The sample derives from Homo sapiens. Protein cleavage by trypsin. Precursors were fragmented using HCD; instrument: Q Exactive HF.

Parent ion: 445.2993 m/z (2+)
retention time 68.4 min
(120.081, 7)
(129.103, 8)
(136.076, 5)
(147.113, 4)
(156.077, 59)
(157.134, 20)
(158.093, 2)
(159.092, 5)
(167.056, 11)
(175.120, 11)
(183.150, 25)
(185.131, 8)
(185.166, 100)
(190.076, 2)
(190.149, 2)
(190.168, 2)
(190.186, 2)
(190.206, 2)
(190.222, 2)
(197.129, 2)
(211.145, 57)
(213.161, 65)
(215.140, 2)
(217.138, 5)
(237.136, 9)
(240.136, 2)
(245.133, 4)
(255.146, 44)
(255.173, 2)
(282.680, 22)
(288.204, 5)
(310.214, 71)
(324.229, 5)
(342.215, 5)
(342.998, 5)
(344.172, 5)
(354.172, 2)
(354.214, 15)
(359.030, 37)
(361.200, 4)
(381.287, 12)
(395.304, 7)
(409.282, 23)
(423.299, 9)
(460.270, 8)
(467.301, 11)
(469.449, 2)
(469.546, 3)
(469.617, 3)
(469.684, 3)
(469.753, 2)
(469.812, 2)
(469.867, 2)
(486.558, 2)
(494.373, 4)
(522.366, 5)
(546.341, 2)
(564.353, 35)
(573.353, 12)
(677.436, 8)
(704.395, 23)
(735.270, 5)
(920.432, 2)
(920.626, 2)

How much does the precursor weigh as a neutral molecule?
The calculation (m/z − 1.00728) × 2 returns 888.584 Da.

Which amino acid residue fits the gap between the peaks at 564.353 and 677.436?
A residue mass of 113.084, that of leucine or isoleucine (L/I), matches the observed gap of 113.083.

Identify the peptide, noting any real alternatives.
LVIPLVVH
Confidence in the match: confident

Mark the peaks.
- y(1), 156.08
- IP-CO internal, 183.15
- a(2), 185.17
- IP internal, 211.15
- b(2), 213.16
- y(2)-H2O, 237.14
- y(2), 255.15
- y(5)++, 282.68
- VIP internal, 310.21
- IPL internal, 324.23
- y(3), 354.21
- a(4), 395.30
- PLVV internal, 409.28
- b(4), 423.30
- y(4), 467.30
- y(5), 564.35
- y(6), 677.44

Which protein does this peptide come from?
Telomere-associated protein RIF1 (RIF1, Q5UIP0), residues 187 to 194.